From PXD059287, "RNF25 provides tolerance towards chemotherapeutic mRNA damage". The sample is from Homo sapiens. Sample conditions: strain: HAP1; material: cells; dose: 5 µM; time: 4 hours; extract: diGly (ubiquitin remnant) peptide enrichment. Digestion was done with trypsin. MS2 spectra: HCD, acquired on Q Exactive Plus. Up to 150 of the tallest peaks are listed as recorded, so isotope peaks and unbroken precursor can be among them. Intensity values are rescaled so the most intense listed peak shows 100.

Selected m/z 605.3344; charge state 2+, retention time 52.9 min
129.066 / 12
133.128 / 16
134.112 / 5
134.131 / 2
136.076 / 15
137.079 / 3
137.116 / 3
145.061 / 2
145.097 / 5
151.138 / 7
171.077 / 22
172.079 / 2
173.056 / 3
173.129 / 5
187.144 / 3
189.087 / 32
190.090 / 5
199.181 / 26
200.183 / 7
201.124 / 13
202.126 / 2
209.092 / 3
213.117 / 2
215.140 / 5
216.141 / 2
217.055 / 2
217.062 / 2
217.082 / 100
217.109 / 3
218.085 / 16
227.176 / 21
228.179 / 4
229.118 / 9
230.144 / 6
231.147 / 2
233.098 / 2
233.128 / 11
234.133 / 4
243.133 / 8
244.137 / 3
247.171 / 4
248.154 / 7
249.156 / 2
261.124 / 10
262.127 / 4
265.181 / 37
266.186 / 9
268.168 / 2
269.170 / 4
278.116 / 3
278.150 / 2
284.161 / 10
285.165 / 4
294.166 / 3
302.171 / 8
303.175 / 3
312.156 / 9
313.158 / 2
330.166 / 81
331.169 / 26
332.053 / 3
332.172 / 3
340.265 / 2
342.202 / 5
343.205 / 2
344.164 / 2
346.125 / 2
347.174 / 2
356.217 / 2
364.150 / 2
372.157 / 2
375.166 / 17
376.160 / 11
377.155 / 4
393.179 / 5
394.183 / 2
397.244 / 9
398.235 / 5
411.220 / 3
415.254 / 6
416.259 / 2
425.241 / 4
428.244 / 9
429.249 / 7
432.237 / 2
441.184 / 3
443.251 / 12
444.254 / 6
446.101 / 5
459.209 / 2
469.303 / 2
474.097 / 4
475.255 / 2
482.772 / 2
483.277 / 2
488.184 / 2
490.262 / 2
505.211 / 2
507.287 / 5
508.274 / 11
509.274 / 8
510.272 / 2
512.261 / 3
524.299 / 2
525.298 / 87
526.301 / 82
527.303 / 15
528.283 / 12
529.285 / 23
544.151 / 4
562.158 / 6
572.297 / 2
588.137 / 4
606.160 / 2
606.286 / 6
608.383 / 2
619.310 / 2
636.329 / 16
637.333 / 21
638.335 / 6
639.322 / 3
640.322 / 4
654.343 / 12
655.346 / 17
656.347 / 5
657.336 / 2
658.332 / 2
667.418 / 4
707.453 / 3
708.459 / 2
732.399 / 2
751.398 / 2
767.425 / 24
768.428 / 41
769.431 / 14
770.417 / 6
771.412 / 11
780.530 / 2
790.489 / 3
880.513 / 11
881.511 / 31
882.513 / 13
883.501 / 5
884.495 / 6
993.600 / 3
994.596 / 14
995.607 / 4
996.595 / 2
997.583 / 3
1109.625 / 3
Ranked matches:
1) TDLLLEPYNK(+4)	firm, 99%
Molecular formula: C55H84[2H]4N12O18 | Theoretical neutral mass: 1208.6591 Da | Intensity explained: 56% | Cleavages seen: 8 of 9 | Taxon: Homo sapiens
Interpreted peaks:
| m/z | ion |
|---|---|
| 133.13 | y1-H2O |
| 134.11 | y1-NH3 |
| 134.13 | y1-H2O+i |
| 136.08 | Y immonium |
| 137.08 | Y immonium+i |
| 151.14 | y1 |
| 189.09 | a2 |
| 190.09 | a2+i |
| 199.18 | int(LL-CO) |
| 200.18 | int(LL-CO)+i |
| 201.12 | int(DL-CO) |
| 202.13 | int(DL-CO)+i |
| 215.14 | int(LE-CO) |
| 216.14 | int(LE-CO)+i |
| 217.08 | b2 |
| 218.09 | b2+i |
| 227.18 | int(LL) |
| 228.18 | int(LL)+i |
| 229.12 | int(DL) |
| 233.13 | int(PY-CO) |
| 234.13 | int(PY-CO)+i |
| 243.13 | int(LE) |
| 244.14 | int(LE)+i |
| 247.17 | y2-H2O |
| 248.15 | y2-NH3 |
| 249.16 | y2-NH3+i |
| 261.12 | int(PY) |
| 262.13 | int(PY)+i |
| 265.18 | y2 |
| 266.19 | y2+i |
| 278.12 | int(YN) |
| 302.17 | a3 |
| 303.18 | a3+i |
| 312.16 | b3-H2O |
| 313.16 | b3-H2O+i |
| 330.17 | b3 |
| 331.17 | b3+i |
| 332.17 | b3+2i |
| 342.20 | int(DLL) |
| 343.21 | int(DLL)+i |
| 356.22 | int(LLE) |
| 375.17 | int(PYN) |
| 411.22 | y3-NH3 |
| 415.25 | a4 |
| 416.26 | a4+i |
| 425.24 | b4-H2O |
| 428.24 | y3 |
| 443.25 | b4 |
| 444.25 | b4+i |
| 469.30 | int(LLLE) |
| 507.29 | y4-H2O |
| 508.27 | y4-NH3 |
| 525.30 | y4 |
| 636.33 | y5-H2O |
| 654.34 | y5 |
| 767.43 | y6 |
| 880.51 | y7 |
| 993.60 | y8 |